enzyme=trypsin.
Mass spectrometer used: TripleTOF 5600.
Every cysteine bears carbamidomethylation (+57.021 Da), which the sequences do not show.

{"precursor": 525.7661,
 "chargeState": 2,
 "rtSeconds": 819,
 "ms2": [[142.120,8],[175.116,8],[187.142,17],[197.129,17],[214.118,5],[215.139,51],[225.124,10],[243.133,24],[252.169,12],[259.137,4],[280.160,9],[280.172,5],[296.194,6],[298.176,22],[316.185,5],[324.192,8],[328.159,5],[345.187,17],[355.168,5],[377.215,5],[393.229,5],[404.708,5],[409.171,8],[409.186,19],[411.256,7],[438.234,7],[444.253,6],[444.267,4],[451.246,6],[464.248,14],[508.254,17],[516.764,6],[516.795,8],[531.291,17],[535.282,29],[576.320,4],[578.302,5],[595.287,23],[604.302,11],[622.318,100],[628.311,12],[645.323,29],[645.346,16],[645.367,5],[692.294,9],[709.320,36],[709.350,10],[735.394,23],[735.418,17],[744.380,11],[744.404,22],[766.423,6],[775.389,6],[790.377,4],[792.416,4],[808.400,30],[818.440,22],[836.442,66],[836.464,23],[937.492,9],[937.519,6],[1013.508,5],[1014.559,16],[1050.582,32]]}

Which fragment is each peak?
- y3, 409.186
- y4, 508.254
- y5, 595.287
- y6^2, 355.168
- y7, 808.400
- y7^2, 404.708
- b2, 243.133
- y3-CH4SO, 345.187
- y4-CH4SO, 444.253
- y5-CH4SO, 531.291
- y7-CH4SO, 744.404
- b2-H2O, 225.124
- b3-H2O, 324.192
- b4-H2O, 438.234
- a2, 215.139
- parent-H2O^2, 516.764

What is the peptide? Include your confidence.
ELVNSVSM[Oxidation]R (almost certain, 99%)

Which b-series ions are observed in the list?
b2.